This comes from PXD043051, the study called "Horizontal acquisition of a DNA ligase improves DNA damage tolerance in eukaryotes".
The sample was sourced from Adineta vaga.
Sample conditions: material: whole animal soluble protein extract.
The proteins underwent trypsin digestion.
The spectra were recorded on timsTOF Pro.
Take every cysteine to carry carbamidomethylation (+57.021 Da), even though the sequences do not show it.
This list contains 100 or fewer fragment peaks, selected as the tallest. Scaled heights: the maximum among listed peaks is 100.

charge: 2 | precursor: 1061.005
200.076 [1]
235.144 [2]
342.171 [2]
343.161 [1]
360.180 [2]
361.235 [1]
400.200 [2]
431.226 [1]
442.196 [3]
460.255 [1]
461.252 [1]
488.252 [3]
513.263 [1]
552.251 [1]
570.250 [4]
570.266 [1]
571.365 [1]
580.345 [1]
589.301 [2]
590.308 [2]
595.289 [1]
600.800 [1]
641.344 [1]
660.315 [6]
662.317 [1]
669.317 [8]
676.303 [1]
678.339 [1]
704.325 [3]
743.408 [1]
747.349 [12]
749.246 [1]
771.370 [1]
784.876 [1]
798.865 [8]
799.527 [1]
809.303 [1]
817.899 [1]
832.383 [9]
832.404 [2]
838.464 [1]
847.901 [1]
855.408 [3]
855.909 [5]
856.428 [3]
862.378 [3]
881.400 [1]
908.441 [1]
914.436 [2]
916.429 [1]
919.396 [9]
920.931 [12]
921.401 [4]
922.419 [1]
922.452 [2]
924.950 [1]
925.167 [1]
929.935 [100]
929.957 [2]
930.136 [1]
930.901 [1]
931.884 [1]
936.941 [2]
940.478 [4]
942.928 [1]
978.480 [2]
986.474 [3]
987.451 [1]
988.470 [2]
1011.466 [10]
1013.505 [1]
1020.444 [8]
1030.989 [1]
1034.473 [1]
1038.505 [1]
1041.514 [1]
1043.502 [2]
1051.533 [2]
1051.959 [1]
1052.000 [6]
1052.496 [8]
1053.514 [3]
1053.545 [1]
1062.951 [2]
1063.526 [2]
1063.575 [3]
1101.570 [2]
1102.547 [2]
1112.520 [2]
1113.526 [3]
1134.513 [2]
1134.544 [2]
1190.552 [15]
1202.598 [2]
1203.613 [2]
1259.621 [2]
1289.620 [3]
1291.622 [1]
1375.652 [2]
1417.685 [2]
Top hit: VYPAGTDQVGLTGDSPYHIM
Estimated confidence: 99%
Monoisotopic mass: 2119.9885 Da
Bonds covered: 17 of 19
Precursor neutral mass: 2119.995 Da
Termini: one end was not made by the enzyme
Order not fixed by the main ion series: Y2-P3, P16-Y17
Fragment annotation: 235.144: a2, 343.161: int. DQV, 400.200: y3, 431.226: b4, 442.196: int. PAGTD, 460.255: a5, 488.252: b5, 570.250: int. PAGTDQ, 589.301: b6, 660.315: y5, 704.325: b7, 747.349: y6, 832.383: b8, 862.378: y7, 881.400: y17^2+, 914.436: b9-NH3, 919.396: y8, 920.931: b18-H2O^2+, 929.935: b18^2+, 986.474: b19^2+, 988.470: b10, 1011.466: y19^2+, 1020.444: y9, 1052.000: precursor-H2O^2+, 1052.496: precursor-NH3^2+, 1101.570: b11, 1190.552: y11, 1202.598: b12, 1259.621: b13, 1289.620: y12, 1417.685: y13